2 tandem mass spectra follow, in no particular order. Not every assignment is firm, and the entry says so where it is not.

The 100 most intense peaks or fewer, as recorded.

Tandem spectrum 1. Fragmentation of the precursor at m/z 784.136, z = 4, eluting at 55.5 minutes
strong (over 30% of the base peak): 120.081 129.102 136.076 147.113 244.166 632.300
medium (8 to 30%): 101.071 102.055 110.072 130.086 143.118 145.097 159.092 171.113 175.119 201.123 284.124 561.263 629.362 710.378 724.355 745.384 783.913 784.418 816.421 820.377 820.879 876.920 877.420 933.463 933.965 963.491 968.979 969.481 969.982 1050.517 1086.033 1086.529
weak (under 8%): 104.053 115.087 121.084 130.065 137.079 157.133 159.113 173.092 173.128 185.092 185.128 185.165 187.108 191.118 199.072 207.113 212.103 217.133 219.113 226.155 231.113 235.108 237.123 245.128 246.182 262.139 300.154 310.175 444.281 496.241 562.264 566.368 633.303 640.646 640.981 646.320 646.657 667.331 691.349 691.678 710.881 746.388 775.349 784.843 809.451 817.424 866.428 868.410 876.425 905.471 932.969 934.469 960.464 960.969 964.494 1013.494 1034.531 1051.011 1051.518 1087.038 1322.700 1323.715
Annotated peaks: 147.113 [y1] | 262.139 [y2] | 561.263 [y5] | 632.300 [y6] | 745.384 [y7] | 816.421 [y8] | 963.491 [y9] | 1034.531 [y10] | 173.092 [b2] | 820.377 [b15++] | 876.920 [b16++] | 933.463 [b17++] | 968.979 [b18++] | 646.320 [b18+++] | 1050.517 [b19++] | 1086.033 [b20++] | 724.355 [b20+++] | 129.102 [y1-H2O] | 130.086 [y1-NH3] | 284.124 [b3-NH3] | 868.410 [b16-NH3++] | 960.464 [b18-NH3++] | 145.097 [a2] | 157.133 [internal AL-CO] | 185.128 [internal AL] | 191.118 [internal AF-CO] | 207.113 [internal AY-CO] | 219.113 [internal AF] | 235.108 [internal AY] | 101.071 [imm Q] | 102.055 [imm E] | 110.072 [imm H] | 120.081 [imm F] | 136.076 [imm Y] | 121.084 [imm F isotope] | 137.079 [imm Y isotope] | 562.264 [y5 isotope] | 633.303 [y6 isotope] | 646.657 [b18+++ isotope] | 746.388 [y7 isotope] | 817.424 [y8 isotope] | 820.879 [b15++ isotope] | 877.420 [b16++ isotope] | 933.965 [b17++ isotope] | 934.469 [b17++ 2nd isotope] | 960.969 [b18-NH3++ isotope] | 964.494 [y9 isotope] | 969.481 [b18++ isotope] | 969.982 [b18++ 2nd isotope] | 1051.011 [b19++ isotope] | 1051.518 [b19++ 2nd isotope] | 1086.529 [b20++ isotope] | 1087.038 [b20++ 2nd isotope]
Shortlist:
1. TAQEGDHGSHVYTK(+57.02)ALLAYAFALAGNQDK 0.15
2. TAQEGDH(+57.02)GSHVYTKALLAYAFALAGNQDK 0.10
3. TAQEGDHGSH(+57.02)VYTKALLAYAFALAGNQDK 0.10
4. another sequence or form 0.65

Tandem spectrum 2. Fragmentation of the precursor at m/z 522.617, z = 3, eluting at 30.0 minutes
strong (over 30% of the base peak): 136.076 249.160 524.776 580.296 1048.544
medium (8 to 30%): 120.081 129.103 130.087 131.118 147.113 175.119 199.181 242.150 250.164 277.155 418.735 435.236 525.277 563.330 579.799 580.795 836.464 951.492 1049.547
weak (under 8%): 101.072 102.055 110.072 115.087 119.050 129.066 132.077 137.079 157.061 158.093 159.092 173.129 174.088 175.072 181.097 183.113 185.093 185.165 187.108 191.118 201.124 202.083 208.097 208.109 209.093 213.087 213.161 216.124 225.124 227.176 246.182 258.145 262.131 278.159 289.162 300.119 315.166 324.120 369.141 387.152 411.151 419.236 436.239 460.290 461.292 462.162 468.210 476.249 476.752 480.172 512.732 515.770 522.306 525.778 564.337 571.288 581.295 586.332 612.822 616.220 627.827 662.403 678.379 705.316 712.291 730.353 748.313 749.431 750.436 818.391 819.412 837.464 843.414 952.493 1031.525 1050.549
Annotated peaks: 175.119 [y1] | 435.236 [y3] | 563.330 [y4] | 662.403 [y5] | 749.431 [y6] | 836.464 [y7] | 418.735 [y7++] | 951.492 [y8] | 476.249 [y8++] | 1048.544 [y9] | 524.776 [y9++] | 277.155 [b2] | 158.093 [y1-NH3] | 1031.525 [y9-NH3] | 515.770 [y9-H2O++] | 579.799 [y10-H2O++] | 580.296 [y10-NH3++] | 249.160 [a2] | 157.061 [internal SS-H2O] | 175.072 [internal SS] | 185.093 [internal PD-CO] | 187.108 [internal SV] | 199.181 [internal LI-CO] | 213.087 [internal PD] | 227.176 [internal LI] | 242.150 [internal IQ] | 300.119 [internal PDS] | 387.152 [internal PDSS] | 101.072 [imm Q] | 136.076 [imm Y] | 137.079 [imm Y isotope] | 250.164 [a2 isotope] | 278.159 [b2 isotope] | 419.236 [y7++ isotope] | 436.239 [y3 isotope] | 476.752 [y8++ isotope] | 525.277 [y9++ isotope] | 525.778 [y9++ 2nd isotope] | 564.337 [y4 isotope] | 580.795 [y10-NH3++ isotope] | 581.295 [y10-NH3++ 2nd isotope] | 750.436 [y6 isotope] | 837.464 [y7 isotope] | 952.493 [y8 isotope] | 1049.547 [y9 isotope] | 1050.549 [y9 2nd isotope]
Shortlist:
1. YLIQPDSSVKPYR 0.99

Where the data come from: Species in the dataset: Homo sapiens and Mycobacterium tuberculosis H37Rv. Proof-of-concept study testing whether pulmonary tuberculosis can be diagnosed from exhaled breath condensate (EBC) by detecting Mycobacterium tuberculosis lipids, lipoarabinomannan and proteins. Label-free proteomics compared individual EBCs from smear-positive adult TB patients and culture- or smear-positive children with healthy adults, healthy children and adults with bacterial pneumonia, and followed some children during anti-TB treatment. Conditions of this sample: material: exhaled breath condensate; extract: total protein, trypsin digest. Digestion was done with trypsin. The experiment used Q Exactive HF-X as its mass spectrometer.